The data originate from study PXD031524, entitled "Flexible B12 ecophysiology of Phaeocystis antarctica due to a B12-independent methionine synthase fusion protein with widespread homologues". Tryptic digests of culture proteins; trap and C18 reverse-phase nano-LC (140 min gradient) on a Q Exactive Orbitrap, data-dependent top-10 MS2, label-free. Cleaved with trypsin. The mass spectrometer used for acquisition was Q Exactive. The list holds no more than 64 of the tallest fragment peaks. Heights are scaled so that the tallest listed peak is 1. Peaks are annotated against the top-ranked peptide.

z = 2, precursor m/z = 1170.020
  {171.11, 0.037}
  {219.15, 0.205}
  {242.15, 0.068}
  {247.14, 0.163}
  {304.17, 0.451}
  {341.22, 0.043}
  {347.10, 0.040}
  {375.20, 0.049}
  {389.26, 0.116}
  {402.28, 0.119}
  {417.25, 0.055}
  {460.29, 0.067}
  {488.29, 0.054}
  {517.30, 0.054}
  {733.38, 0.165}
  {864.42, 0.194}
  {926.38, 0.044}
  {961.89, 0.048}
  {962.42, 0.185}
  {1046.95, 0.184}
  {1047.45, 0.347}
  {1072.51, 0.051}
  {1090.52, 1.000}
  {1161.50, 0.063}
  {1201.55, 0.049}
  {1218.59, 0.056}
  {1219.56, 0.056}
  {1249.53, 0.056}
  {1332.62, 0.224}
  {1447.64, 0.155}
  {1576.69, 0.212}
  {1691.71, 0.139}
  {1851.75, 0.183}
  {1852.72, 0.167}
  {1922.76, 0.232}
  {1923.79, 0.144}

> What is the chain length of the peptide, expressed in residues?
Length: 20 residues.

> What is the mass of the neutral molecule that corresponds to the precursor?
2338.025 Da, obtained as 2 × (m/z − 1.00728).

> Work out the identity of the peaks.
| m/z | ion |
|---|---|
| 402.28 | y3 +RVK |
| 517.30 | y4 +D |
| 733.38 | y6 +SE |
| 864.42 | y7 +M |
| 1090.52 | y9 +PE |
| 1218.59 | y10 +Q |
| 1332.62 | y11 +N |
| 1447.64 | y12 +D |
| 1576.69 | y13 +E |
| 1691.71 | y14 +D |
| 1851.75 | y15 +C(+57.02) |
| 926.38 | y15^2 |
| 1922.76 | y16 +A |
| 961.89 | y16^2 |
| 1046.95 | y18^2 +GL |
| 247.14 | b2 +FV |
| 304.17 | b3 +G |
| 417.25 | b4 +L |
| 488.29 | b5 +A |
| 1249.53 | b11 |
| 1072.51 | y9-18 |
| 1201.55 | y10-17 |
| 219.15 | a2 |
| 389.26 | a4 |
| 460.29 | a5 |
| 1161.50 | precursor-17^2 |
| 171.11 | GL internal |
| 242.15 | GLA internal |
| 341.22 | VGLA internal |
| 347.10 | AC(+57.02)D internal |
| 1047.45 | y18^2 isotope |

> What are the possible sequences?
FVGLAC(+57.02)DEDNQPEMSEDRVK
Match probability: 99%